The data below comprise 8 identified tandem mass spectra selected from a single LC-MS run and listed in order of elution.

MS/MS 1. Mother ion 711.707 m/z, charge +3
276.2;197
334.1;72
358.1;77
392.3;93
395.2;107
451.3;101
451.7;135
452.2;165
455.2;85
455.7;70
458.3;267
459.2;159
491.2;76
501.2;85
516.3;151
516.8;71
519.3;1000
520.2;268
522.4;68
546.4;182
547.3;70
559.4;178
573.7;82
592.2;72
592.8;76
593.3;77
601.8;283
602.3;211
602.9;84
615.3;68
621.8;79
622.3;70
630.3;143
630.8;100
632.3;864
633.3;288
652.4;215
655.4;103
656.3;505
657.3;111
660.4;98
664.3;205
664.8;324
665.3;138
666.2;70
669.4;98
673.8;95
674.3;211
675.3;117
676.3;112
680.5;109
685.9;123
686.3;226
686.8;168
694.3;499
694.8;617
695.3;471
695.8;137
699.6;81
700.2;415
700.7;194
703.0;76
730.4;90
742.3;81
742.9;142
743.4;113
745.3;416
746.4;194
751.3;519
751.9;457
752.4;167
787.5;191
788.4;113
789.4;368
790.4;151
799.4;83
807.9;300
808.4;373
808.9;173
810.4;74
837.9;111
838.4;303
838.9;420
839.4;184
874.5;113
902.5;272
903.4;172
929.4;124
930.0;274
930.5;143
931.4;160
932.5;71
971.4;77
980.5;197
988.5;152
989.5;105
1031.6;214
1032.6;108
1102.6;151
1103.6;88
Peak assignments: 276.2 is y2; 501.2 is y4-H2O; 519.3 is y4; 520.2 is y4 13C; 546.4 is b2; 547.3 is b2 13C; 592.8 is b8-H2O 2+; 601.8 is b8 2+; 615.3 is y5-NH3; 630.3 is b9 2+; 632.3 is y5; 633.3 is y5 13C; 660.4 is b3; 694.8 is b10 2+; 745.3 is y6; 746.4 is y6 13C; 751.3 is b11 2+; 789.4 is b4; 790.4 is b4 13C; 808.4 is b12 2+; 874.5 is y7; 902.5 is b5; 903.4 is b5 13C; 929.4 is b14 2+; 931.4 is y8; 932.5 is y8 13C; 988.5 is y9; 989.5 is y9 13C; 1031.6 is b6; 1032.6 is b6 13C; 1102.6 is y10; 1103.6 is y10 13C
Interpretation: [+304.2071]-QINELENGGEILNETR
Assignment confidence: very strong
Bond coverage: 12 of 15

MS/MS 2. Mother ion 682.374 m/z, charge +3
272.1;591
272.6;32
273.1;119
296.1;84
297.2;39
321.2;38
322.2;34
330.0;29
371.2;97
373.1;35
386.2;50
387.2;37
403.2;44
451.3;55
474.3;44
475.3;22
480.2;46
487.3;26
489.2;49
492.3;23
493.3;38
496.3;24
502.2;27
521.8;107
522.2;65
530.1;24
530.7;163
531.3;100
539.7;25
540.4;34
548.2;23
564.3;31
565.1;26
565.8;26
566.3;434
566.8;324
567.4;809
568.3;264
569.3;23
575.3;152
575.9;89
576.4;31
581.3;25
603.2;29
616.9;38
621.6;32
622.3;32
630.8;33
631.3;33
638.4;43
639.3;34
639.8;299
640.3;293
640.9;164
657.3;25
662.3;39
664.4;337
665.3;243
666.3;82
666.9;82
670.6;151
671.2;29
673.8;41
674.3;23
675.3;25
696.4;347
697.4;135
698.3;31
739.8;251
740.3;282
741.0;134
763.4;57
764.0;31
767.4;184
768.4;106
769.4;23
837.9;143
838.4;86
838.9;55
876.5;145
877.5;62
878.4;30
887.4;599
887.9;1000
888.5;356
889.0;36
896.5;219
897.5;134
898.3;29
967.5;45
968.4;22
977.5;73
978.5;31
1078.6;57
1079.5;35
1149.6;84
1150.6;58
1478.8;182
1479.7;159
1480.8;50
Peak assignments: 272.1 is y2; 371.2 is y3; 566.3 is b8-H2O 2+; 567.4 is y5; 568.3 is y5 13C; 575.3 is b8 2+; 639.8 is b9 2+; 666.9 is b10-H2O 2+ or b10-NH3 2+; 696.4 is y6; 697.4 is y6 13C; 740.3 is b11 2+; 763.4 is b4; 767.4 is y7; 768.4 is y7 13C; 837.9 is b13 2+; 876.5 is b5; 877.5 is b5 13C; 887.9 is b14 2+; 896.5 is y8; 897.5 is y8 13C; 967.5 is y9; 968.4 is y9 13C; 977.5 is b6; 978.5 is b6 13C; 1078.6 is b7; 1079.5 is b7 13C; 1149.6 is b8; 1150.6 is b8 13C; 1478.8 is b11; 1479.7 is b11 13C
Interpretation: [+304.2071]-ELSEITTAEAEPVVPR
Assignment confidence: very strong
Bond coverage: 10 of 15

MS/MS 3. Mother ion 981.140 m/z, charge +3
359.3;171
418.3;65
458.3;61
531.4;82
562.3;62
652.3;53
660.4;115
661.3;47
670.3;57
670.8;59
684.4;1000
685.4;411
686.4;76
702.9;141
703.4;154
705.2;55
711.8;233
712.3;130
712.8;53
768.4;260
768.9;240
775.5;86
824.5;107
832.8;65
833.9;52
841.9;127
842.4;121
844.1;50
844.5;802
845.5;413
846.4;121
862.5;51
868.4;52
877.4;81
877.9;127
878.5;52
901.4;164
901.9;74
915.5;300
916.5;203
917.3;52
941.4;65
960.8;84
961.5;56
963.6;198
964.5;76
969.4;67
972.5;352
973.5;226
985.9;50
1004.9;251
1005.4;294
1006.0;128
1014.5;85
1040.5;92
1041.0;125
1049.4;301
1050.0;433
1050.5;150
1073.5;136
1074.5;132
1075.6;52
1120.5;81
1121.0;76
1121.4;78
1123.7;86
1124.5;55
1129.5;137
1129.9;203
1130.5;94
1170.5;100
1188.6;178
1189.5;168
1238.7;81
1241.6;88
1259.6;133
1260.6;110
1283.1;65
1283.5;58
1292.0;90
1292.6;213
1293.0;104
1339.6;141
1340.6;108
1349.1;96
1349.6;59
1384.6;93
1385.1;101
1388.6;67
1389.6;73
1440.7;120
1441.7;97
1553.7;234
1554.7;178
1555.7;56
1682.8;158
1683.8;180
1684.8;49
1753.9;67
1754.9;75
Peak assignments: 359.3 is y3; 418.3 is b1; 458.3 is y4; 531.4 is b2; 660.4 is b3; 661.3 is b3 13C; 684.4 is y6; 685.4 is y6 13C; 775.5 is b4; 832.8 is b12-H2O 2+; 841.9 is b12 2+; 844.5 is y7; 845.5 is y7 13C; 862.5 is b5; 868.4 is b13-H2O 2+; 877.4 is b13 2+; 915.5 is y8; 916.5 is y8 13C; 972.5 is y9; 973.5 is y9 13C; 1040.5 is y19 2+; 1050.0 is b17 2+; 1073.5 is y10; 1123.7 is b7; 1124.5 is b7 13C; 1129.5 is b18 2+; 1188.6 is y11; 1189.5 is y11 13C; 1238.7 is b8; 1241.6 is y12-H2O; 1259.6 is y12; 1260.6 is y12 13C; 1283.1 is b21-H2O 2+; 1292.0 is b21 2+; 1339.6 is b9; 1340.6 is b9 13C; 1384.6 is b23 2+; 1388.6 is y13; 1440.7 is b10; 1441.7 is b10 13C; 1553.7 is b11; 1554.7 is b11 13C; 1682.8 is b12; 1683.8 is b12 13C; 1753.9 is b13; 1754.9 is b13 13C
Interpretation: [+304.2071]-LLEDSNM[+15.9949]DTTLEADTGAC[+57.0215]PEVLAR
Assignment confidence: very strong
Bond coverage: 20 of 23

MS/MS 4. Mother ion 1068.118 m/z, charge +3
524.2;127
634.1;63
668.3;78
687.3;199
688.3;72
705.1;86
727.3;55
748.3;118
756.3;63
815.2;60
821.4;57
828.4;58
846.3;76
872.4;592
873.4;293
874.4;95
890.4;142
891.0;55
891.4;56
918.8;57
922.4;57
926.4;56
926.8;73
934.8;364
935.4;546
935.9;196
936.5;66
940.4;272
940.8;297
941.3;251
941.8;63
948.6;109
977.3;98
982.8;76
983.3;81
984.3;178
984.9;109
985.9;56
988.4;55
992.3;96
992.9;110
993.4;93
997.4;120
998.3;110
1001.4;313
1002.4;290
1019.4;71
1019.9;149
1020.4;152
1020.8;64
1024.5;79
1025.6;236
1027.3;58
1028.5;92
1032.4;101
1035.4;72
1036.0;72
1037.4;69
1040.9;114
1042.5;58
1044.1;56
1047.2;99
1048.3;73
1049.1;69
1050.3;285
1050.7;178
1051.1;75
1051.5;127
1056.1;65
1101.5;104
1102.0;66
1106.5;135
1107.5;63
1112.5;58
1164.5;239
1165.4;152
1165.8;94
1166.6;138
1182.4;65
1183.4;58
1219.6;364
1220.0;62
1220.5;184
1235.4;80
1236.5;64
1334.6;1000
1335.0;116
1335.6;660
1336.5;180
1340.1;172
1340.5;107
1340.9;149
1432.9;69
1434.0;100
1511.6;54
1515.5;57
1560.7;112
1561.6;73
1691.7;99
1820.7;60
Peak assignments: 524.2 is y4; 687.3 is y5; 688.3 is y5 13C; 727.3 is b4; 756.3 is y12 2+; 846.3 is b12 2+; 872.4 is y7; 873.4 is y7 13C; 890.4 is b5; 935.4 is y15 2+; 977.3 is b6; 984.9 is b14 2+; 992.3 is y16 2+; 1001.4 is y8; 1020.4 is b15 2+; 1101.5 is b16 2+; 1106.5 is b7; 1107.5 is b7 13C; 1164.5 is y9; 1165.4 is y9 13C; 1165.8 is b17 2+; 1219.6 is b8; 1235.4 is y10; 1236.5 is y10 13C; 1334.6 is b9; 1340.1 is b20 2+; 1511.6 is y12; 1560.7 is b11; 1561.6 is b11 13C; 1691.7 is b12; 1820.7 is b13
Interpretation: [+304.2071]-SGYDYSELDPEMEM[+15.9949]AYEGQYDAYR
Assignment confidence: strong
Bond coverage: 15 of 23

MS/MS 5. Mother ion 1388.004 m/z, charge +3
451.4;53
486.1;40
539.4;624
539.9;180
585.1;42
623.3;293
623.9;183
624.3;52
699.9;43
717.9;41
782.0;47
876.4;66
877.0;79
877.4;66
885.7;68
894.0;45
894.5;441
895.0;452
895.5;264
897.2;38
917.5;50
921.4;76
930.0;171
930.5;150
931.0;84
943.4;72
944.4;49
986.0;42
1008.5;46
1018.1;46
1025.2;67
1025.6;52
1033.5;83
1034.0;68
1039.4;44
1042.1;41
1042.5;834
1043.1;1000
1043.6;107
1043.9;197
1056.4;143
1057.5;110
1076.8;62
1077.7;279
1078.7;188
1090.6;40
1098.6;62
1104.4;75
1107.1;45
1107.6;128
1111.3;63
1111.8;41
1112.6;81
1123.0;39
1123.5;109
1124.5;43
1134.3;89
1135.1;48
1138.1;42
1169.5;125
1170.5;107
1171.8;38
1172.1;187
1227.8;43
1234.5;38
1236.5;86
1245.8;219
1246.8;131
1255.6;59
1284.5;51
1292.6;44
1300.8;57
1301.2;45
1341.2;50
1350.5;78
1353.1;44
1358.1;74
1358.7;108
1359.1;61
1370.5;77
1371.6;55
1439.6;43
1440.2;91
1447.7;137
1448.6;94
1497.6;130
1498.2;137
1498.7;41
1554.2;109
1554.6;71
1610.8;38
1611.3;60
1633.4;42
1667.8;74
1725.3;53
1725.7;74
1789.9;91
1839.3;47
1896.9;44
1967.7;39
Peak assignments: 451.4 is y1; 486.1 is b4; 539.4 is y4 2+; 585.1 is b5; 623.3 is y6 2+; 895.0 is y11 2+; 930.0 is y12 2+; 943.4 is b8; 944.4 is b8 13C; 1043.1 is y14 2+; 1056.4 is b9; 1057.5 is b9 13C; 1077.7 is y4; 1078.7 is y4 13C; 1107.6 is y15 2+; 1112.6 is y24 3+; 1169.5 is b10; 1170.5 is b10 13C; 1172.1 is y16 2+; 1236.5 is b21 2+ or y17 2+; 1245.8 is y6; 1246.8 is y6 13C; 1284.5 is b11; 1358.1 is y19 2+; 1447.7 is b12; 1448.6 is b12 13C; 1497.6 is y21 2+; 1554.2 is y22 2+; 1667.8 is y24 2+; 1789.9 is y26 2+
Interpretation: [+42.0106]-AEQDVENDLLDYDEEEEPQAPQESTPAPPK[+304.2071]K[+304.2071]
Assignment confidence: very strong
Bond coverage: 16 of 30

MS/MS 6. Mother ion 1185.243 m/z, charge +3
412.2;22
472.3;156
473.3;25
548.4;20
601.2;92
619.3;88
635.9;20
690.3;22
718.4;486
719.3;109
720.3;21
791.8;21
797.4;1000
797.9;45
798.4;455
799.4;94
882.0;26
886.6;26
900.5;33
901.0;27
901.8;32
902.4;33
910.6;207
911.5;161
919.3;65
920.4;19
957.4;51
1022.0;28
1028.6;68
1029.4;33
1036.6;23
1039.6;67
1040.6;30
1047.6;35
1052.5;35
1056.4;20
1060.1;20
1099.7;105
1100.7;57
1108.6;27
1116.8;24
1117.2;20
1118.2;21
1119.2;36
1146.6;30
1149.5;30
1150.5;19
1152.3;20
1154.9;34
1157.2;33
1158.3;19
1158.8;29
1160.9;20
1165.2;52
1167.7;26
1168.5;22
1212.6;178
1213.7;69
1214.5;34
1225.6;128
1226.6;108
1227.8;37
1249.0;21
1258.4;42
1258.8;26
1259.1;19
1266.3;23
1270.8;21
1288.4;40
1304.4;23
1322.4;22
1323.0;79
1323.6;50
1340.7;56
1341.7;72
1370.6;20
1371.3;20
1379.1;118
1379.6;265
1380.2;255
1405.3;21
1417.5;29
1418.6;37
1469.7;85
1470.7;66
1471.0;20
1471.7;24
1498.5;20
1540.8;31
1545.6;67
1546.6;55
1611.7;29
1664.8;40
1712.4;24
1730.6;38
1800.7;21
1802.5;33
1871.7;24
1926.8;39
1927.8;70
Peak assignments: 472.3 is y4; 548.4 is b3; 601.2 is y5; 619.3 is b4; 718.4 is b5; 719.3 is b5 13C; 797.4 is y7; 910.6 is y8; 957.4 is b8; 1028.6 is b9; 1029.4 is b9 13C; 1039.6 is y9; 1040.6 is y9 13C; 1099.7 is b10 or b22-H2O 2+; 1108.6 is b22 2+; 1165.2 is b23 2+; 1212.6 is b11; 1213.7 is b11 13C; 1225.6 is y10; 1226.6 is y10 13C; 1340.7 is b13; 1379.6 is b26 2+; 1469.7 is b14; 1470.7 is b14 13C; 1540.8 is b15
Interpretation: [+304.2071]-EGGAVPAAAALGAEADDDSADGLWELPVEPAER
Assignment confidence: very strong
Bond coverage: 16 of 32

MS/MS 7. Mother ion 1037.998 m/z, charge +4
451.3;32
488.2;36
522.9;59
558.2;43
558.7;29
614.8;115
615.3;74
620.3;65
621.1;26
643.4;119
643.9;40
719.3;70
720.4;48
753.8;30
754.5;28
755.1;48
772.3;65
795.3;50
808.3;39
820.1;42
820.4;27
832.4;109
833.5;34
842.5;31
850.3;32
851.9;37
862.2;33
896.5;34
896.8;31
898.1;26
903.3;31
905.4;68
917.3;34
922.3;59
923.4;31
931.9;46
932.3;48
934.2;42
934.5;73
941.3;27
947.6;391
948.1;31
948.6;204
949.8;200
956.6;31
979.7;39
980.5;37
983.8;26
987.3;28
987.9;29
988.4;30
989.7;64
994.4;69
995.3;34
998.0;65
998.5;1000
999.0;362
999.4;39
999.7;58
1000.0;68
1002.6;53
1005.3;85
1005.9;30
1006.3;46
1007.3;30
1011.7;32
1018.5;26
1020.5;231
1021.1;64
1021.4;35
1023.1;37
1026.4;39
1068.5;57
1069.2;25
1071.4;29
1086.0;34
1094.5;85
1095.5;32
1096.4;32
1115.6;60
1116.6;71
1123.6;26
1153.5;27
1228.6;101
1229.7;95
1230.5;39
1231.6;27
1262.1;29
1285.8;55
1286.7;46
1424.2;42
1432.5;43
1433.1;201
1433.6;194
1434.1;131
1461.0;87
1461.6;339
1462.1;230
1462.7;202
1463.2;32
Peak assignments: 614.8 is b9 2+; 620.3 is b3; 643.4 is b10 2+; 719.3 is b4; 808.3 is y7; 832.4 is b5; 833.5 is b5 13C; 922.3 is y8; 923.4 is y8 13C; 947.6 is b6; 1005.3 is y18 2+; 1094.5 is y10; 1095.5 is y10 13C; 1115.6 is b8; 1228.6 is b9; 1229.7 is b9 13C; 1433.1 is y26 2+; 1433.6 is y13-H2O; 1461.6 is y27 2+
Interpretation: [+304.2071]-VTDVLDPALGPSDEELLASLDENDELTANNDTSSER
Assignment confidence: strong
Bond coverage: 11 of 35

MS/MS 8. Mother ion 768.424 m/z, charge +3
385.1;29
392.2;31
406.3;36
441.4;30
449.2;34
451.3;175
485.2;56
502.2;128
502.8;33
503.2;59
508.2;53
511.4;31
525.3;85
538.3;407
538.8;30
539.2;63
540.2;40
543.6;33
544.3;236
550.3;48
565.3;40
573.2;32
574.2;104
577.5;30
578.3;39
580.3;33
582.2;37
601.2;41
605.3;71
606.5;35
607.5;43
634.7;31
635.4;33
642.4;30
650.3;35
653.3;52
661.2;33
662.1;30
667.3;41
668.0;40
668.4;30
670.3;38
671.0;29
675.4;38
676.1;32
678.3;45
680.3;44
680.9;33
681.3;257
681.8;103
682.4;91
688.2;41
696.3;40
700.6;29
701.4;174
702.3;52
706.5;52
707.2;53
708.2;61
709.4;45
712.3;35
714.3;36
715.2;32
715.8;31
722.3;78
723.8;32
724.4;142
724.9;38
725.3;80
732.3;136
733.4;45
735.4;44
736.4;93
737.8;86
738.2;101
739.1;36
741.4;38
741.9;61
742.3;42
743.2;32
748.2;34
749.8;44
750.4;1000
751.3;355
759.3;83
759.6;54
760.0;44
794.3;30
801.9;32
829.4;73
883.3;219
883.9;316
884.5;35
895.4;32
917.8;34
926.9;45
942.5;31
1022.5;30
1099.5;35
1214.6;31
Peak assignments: 392.2 is b1; 451.3 is y1; 538.3 is y2; 681.3 is b9 2+; 701.4 is y3; 702.3 is y3 13C; 738.2 is b10 2+; 829.4 is y4; 883.9 is b12 2+; 942.5 is y5; 1214.6 is b8
Interpretation: [+304.2071]-SIM[+15.9949]TYVAQFLQYSK[+304.2071]
Assignment confidence: strong
Bond coverage: 7 of 13

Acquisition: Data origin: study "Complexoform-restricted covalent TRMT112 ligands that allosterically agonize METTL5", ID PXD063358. Sample source (organism): Homo sapiens. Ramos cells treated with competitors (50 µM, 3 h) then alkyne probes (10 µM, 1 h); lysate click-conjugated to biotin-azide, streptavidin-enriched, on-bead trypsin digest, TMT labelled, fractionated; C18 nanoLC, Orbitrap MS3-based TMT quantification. The digestion used trypsin. Fragmentation was carried out by CID. The fragment scans are low resolution (about ±0.5 m/z).